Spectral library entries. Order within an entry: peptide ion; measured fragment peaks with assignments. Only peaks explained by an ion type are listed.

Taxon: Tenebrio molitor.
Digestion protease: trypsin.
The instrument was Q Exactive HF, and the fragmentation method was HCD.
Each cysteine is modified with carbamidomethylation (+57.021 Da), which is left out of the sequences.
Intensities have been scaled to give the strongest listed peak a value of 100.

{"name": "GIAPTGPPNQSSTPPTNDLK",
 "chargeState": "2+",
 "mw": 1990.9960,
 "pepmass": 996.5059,
 "Mz": [129.102, 143.118, 147.112, 171.113, 242.151, 260.197, 525.233, 687.370, 748.372, 766.415, 767.403, 776.886, 784.421, 875.937, 885.469, 911.451, 972.502, 1059.534, 1398.698, 1495.756],
 "RelativeIntensity": [32, 13, 19, 21, 9, 19, 12, 10, 59, 8, 9, 11, 100, 30, 15, 14, 7, 19, 14, 19],
 "label": ["y1-H2O", "a2", "y1", "b2", "b3", "y2", "int PPTND", "y6", "y14^2+", "y7-H2O", "y7-NH3", "y15^2+", "y7", "y17^2+", "y8", "y18^2+", "y9", "y10", "y13", "y14"]}
Probability correct: 99%